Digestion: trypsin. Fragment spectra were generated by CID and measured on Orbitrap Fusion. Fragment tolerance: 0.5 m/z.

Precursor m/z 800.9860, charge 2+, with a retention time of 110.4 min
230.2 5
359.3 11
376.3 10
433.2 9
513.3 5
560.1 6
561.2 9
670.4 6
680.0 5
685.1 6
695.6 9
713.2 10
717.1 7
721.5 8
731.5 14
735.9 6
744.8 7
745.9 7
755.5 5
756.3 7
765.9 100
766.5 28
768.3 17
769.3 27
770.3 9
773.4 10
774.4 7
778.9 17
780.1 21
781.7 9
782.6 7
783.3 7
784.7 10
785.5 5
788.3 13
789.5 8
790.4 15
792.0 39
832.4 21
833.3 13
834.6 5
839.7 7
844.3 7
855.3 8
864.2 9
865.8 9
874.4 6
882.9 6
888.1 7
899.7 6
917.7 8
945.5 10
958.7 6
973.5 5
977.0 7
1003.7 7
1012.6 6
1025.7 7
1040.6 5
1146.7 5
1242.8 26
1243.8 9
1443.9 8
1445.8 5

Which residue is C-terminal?
Residue: lysine (K).

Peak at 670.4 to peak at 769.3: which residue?
A residue mass of 99.1, that of valine (V), matches the observed gap of 98.9.

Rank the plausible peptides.
[+229.1629]-EPTLVTGLQGK[+229.1629] (confidence 99%)

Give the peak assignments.
ion	m/z
b1	359.3
y1	376.3
y2	433.2
y3	561.2
b4	670.4
y5	731.5
b5	769.3
b5 iso1	770.3
p-18^2	792.0
y6	832.4
y6 iso1	833.3
a8	1012.6
b8	1040.6
y10	1242.8
y10 iso1	1243.8

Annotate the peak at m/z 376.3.
m/z 376.3 is y1: the last residue (K), charge 1+.